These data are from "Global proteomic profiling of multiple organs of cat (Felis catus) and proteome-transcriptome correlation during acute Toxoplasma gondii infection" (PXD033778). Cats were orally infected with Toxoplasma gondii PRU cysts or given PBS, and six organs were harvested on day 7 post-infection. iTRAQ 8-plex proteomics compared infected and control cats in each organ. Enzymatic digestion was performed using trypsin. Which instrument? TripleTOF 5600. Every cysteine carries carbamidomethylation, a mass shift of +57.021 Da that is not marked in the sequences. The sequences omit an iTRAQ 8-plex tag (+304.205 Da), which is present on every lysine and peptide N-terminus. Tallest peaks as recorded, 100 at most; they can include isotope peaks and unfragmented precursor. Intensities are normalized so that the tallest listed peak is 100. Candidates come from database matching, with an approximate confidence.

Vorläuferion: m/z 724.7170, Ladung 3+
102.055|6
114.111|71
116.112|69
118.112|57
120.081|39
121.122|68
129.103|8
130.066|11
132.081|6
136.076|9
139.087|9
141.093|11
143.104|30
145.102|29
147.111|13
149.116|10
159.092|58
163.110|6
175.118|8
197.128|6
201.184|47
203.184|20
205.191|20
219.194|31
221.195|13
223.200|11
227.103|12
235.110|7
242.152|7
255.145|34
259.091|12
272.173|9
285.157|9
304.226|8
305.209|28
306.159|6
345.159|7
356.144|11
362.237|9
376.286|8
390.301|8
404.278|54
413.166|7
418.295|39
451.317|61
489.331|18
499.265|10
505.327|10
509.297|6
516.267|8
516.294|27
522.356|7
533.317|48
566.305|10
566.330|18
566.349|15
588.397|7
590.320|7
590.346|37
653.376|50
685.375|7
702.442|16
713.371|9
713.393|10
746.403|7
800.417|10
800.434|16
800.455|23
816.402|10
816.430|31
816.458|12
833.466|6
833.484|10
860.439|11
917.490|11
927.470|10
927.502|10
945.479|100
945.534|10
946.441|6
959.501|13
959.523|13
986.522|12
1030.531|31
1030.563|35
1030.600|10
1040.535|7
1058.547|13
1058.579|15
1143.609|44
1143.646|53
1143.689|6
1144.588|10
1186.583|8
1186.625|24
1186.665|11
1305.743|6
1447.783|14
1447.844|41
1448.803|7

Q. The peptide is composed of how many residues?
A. 13 residues long.

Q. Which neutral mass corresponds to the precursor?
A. 2171.129 Da; that is (m/z − 1.00728) times 3.

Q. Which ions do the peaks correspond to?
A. 451.317 y1 +K, 566.349 y2 +D, 653.376 y3 +S, 800.455 y4 +F, 986.522 y5 +W, 404.278 b1 +V, 533.317 b2 +E, 590.346 b3 +G, 816.430 b5 +PE, 945.479 b6 +E, 1058.579 b7 +I, 1186.625 b8 +Q, 927.470 b6-18, 1040.535 b7-18, 376.286 a1, 505.327 a2, 917.490 a6, 1030.563 a7, 356.144 internal PEE, 413.166 internal EGPE, 102.055 imm. E, 159.092 imm. W, 305.209 cleaved tag, 114.111 reporter ion, 116.112 reporter ion, 118.112 reporter ion, 121.122 reporter ion

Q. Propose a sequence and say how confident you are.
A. VEGPEEIQWFSDK, 99%

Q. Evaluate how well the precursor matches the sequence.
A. A theoretical m/z of 724.7193 puts the error at -3.1 ppm.